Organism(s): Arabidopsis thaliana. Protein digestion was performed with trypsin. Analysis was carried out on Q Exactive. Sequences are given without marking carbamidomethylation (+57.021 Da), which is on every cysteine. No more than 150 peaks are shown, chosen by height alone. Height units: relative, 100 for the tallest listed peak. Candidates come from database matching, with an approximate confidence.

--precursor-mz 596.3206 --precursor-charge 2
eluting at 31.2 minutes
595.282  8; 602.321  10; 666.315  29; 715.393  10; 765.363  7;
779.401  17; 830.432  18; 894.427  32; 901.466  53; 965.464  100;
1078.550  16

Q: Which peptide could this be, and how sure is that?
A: LLADLAM(+15.99)ETAK [99%]

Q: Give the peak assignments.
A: 602.32 y6-64 | 666.32 y6 | 779.40 y7 | 830.43 y8-64 | 894.43 y8 | 901.47 y9-64 | 965.46 y9 | 1078.55 y10

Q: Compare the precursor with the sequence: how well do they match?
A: The m/z should be 596.3181 in theory, so the error is +4.2 ppm.